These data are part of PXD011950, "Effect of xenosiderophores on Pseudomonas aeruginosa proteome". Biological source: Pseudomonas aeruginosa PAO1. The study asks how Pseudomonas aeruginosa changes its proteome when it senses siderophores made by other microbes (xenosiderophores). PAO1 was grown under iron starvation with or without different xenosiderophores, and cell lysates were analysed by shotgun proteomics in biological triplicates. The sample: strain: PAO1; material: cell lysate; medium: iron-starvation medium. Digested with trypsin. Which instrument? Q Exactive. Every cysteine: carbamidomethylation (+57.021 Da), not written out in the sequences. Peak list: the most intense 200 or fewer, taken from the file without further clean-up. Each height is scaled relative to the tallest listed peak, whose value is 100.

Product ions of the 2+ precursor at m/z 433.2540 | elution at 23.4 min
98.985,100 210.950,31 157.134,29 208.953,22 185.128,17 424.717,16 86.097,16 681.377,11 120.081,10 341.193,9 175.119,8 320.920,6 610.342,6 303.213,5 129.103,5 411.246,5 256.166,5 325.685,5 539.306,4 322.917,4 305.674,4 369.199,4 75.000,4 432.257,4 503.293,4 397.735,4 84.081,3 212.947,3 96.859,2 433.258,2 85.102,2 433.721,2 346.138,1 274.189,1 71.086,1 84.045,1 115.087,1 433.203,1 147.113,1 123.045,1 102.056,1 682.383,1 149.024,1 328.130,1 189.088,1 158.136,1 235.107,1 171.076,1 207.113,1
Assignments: 175.12: y1 | 274.19: y2 | 411.25: y3 | 539.31: y4 | 610.34: y5 | 305.67: y5++ | 681.38: y6 | 341.19: y6++ | 397.74: y7++ | 185.13: b2 | 256.17: b3 | 157.13: a2 | 84.05: imm(Q-NH3) | 86.10: imm(L/I) | 158.14: a2 M+1 | 682.38: y6 M+1
First choice: ALAAQHVR
Chance of being right: 0.99
Could also be: none close
PTMs: none
Molecular formula: C37H64N14O10
Share of listed intensity explained: 33%
Backbone bonds with an ion: 7 of 7
Protein match: Uncharacterized HTH-type transcriptional regulator PA4778 (PA4778, Q9HV30)
Organism: Pseudomonas aeruginosa
Observed mass: 864.493 Da